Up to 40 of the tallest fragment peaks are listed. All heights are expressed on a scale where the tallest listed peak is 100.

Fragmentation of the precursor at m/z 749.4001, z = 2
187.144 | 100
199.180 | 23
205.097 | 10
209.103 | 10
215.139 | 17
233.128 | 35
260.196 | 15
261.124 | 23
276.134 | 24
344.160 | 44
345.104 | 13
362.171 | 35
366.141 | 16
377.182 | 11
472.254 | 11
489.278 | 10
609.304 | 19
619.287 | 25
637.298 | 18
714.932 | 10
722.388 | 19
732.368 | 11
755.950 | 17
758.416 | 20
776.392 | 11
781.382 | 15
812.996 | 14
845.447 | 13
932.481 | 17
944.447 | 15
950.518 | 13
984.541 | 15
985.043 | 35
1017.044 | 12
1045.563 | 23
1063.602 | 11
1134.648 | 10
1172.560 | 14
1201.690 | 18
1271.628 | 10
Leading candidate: LIVDLYYEGGLSR
Conf.: fairly confident
Modified residues: none | Elemental formula: C69H108N16O21 | Source protein: Ketol-acid reductoisomerase (NADP(+)) (ilvC, Q8KER7) | Organism: Chlorobaculum tepidum | Observed mass: 1496.786 Da
Peak annotations:
199.18	a2
944.45	y8
781.38	y7
1172.56	y10
472.25	y5-NH3
489.28	y5
1271.63	y11

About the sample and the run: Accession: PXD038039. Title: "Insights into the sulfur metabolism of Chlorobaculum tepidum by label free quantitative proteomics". The biological source of the sample is Chlorobaculum tepidum TLS. Experimental condition: material: whole cell lysate; time: 40 hours post incubation. Digestion was done with trypsin. Peptides were fragmented with HCD.